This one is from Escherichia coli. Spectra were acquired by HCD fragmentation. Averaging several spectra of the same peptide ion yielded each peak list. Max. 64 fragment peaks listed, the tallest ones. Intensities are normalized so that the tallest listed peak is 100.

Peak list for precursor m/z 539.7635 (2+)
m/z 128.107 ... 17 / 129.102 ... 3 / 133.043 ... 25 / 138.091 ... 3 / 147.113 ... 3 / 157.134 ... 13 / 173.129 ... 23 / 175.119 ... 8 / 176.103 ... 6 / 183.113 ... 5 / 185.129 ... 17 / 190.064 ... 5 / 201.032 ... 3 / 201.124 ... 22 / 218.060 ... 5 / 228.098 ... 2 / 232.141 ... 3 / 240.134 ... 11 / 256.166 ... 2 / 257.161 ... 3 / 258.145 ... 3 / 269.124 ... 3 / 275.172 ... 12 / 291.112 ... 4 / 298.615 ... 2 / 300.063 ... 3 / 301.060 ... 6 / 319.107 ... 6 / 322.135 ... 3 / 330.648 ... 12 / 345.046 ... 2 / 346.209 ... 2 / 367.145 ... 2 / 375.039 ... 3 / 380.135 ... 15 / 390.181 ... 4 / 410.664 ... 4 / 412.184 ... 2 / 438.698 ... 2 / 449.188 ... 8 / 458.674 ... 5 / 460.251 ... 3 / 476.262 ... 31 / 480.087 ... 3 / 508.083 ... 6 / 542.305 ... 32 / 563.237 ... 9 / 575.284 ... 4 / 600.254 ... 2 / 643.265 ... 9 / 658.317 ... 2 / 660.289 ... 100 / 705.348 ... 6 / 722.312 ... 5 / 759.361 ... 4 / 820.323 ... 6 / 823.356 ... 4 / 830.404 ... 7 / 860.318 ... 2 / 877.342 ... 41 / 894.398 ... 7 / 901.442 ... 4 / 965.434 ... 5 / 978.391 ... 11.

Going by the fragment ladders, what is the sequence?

For the precursor at m/z 539.7635 in charge state 2+, the neutral mass is 1077.512 Da.

Beginning at water plus a proton (19.018), read the y ions from the C-terminus:
y1 147.113: +128.095 = K
y2 275.172: +128.059 = Q
y3 346.209: +71.037 = A
y4 460.251: +114.042 = N
y5 575.284: +115.033 = D
y6 722.312: +147.028 = M(+15.99)
y7 823.356: +101.044 = T
y8 894.398: +71.042 = A
y9 965.434: +71.036 = A
Delta (MH+ - last y): 113.09 = L/I

b ions read from the N-terminal end; the starting point is a proton (1.007):
b2 185.129: +184.122 = a gap, perhaps A + L/I
b3 256.166: +71.037 = A

For the matched peptide, IAATM[Oxidation]DNAQK, the calculated mass is 1077.512 Da. Caveat: nothing in these steps tells L from I.

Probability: 99%
Peak annotations: 129.102 (y1-H2O), 147.113 (y1), 157.134 (a2), 185.129 (b2), 256.166 (b3), 257.161 (y2-H2O), 258.145 (y2-NH3), 275.172 (y2), 346.209 (y3), 412.184 (y7^2), 438.698 (y8-H2O^2), 460.251 (y4), 575.284 (y5), 658.317 (y6-CH4SO), 722.312 (y6), 759.361 (y7-CH4SO), 823.356 (y7), 830.404 (y8-CH4SO), 894.398 (y8), 901.442 (y9-CH4SO), 965.434 (y9)